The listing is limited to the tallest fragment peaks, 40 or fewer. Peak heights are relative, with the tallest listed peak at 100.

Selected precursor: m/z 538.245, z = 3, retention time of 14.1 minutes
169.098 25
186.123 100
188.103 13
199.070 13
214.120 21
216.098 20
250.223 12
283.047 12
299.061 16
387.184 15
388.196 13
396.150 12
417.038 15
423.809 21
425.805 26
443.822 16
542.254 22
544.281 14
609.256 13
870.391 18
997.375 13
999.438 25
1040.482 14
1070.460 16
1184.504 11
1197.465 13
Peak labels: {"y4": 542.25, "y7 +DNV": 870.39, "y8 +E": 999.44, "y9 +A": 1070.46, "y10 +N": 1184.50, "b2 +NV": 214.12, "y3-H2O": 387.18, "a2": 186.12, "internal NT-CO": 188.10, "internal NT": 216.10, "internal HEE": 396.15}
Potential peptides:
1) NVNTNAEDNVHEEK (0.90)
Modified residues: none
Formula: C64H101N21O28
Monoisotopic mass: 1611.7125 Da
Share of listed intensity explained: 53%
Observed mass: 1611.713 Da

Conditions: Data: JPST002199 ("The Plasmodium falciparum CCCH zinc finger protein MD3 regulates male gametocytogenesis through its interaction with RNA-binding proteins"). The sample: organism: Plasmodium falciparum. Digestion protease: trypsin. Fragmentation type: HCD.